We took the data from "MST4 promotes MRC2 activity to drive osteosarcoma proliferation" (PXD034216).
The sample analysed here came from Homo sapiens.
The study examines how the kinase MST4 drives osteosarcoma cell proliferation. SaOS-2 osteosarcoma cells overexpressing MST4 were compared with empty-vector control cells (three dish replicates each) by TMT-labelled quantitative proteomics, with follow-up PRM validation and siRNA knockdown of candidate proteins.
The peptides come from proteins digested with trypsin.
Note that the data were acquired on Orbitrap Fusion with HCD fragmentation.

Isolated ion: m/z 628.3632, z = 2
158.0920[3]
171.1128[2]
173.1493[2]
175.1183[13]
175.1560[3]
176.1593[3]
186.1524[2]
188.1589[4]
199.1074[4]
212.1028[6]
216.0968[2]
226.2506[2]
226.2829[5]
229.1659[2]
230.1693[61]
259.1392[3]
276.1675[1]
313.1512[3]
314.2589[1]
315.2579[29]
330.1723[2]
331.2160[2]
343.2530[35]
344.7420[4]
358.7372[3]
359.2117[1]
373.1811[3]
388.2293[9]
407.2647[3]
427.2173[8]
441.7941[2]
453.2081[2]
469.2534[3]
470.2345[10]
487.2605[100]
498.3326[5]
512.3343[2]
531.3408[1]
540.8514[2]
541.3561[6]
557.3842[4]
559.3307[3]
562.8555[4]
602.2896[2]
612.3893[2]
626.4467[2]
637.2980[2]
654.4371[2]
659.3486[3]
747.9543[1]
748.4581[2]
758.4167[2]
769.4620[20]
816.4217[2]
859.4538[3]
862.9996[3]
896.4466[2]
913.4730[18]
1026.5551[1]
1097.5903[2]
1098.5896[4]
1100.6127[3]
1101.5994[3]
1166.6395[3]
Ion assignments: y1 175.1183; y2 276.1675; y4 487.2605; y5 602.2896; y7 816.4217; y8 913.4730; b1 343.2530; b3 541.3561; b4 654.4371; b5 769.4620; y1-17 158.0920; y2-17 259.1392; y3-17 373.1811; y4-18 469.2534; y4-17 470.2345; y8-17 896.4466; a1 315.2579; a4 626.4467; int PT-28 171.1128; int PT 199.1074; int PN 212.1028; int NT 216.0968; int PNT 313.1512; int PTID 427.2173; cleaved tag 230.1693
What it could be:
1) [+229.1629]-LPTIDPNTR (99%)
Modifications: a TMT 6/10/11-plex tag on the N-terminus; Monoisotopic mass: 1254.7135 Da; Error: -1.3 ppm; Share of listed intensity explained: 76%; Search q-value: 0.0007; Protein: GTP-binding protein 4 (GTPBP4, Q9BZE4); Residues: 161-169; Observed mass: 1254.712 Da; Order not shown by the fragments: P6-N7